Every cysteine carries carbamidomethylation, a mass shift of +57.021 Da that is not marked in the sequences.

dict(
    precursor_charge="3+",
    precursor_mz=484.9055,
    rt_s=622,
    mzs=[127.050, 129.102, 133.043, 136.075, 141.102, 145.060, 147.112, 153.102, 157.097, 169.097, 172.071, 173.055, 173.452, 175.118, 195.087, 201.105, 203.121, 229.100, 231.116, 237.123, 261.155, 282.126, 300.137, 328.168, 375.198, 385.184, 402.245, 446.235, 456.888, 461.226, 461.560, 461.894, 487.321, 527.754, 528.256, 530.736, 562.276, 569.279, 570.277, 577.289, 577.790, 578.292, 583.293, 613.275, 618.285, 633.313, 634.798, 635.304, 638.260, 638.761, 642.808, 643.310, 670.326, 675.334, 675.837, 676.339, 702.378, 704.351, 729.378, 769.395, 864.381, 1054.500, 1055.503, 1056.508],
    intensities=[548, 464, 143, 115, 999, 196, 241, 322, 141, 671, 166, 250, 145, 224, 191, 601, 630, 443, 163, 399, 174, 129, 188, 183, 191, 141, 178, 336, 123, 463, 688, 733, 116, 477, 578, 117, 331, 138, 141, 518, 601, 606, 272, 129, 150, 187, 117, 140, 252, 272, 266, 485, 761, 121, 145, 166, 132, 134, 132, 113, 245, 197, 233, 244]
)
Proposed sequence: APMVGNNVSHANNK, 99%
Modified residues: none; Calculated mass: 1451.6939 Da; Precursor mass error: +0.5 ppm; Cleavages seen: 11 of 13; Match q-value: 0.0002; Neutral mass: 1451.695 Da; Residues the ladder does not order: G5-N7
Annotation: 147.112 y1 +K | 261.155 y2 +N | 375.198 y3 +N | 446.235 y4 +A | 583.293 y5 +H | 670.326 y6 +S | 769.395 y7 +V | 1054.500 y10 +GNN | 527.754 y10²⁺ | 577.289 y11²⁺ +V | 642.808 y12²⁺ +M | 461.226 y13³⁺ +P | 169.097 b2 +AP | 300.137 b3 +M | 129.102 y1-H2O | 282.126 b3-H2O | 141.102 a2 | 328.168 internal-PMV | 385.184 internal-VGNN | 613.275 internal-PMVGNN | 461.560 y13³⁺ isotope | 461.894 y13³⁺ 2nd isotope | 528.256 y10²⁺ isotope | 577.790 y11²⁺ isotope | 578.292 y11²⁺ 2nd isotope | 1055.503 y10 isotope | 1056.508 y10 2nd isotope

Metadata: Digestion: trypsin. Fragment spectra were generated by HCD and measured on Orbitrap Fusion.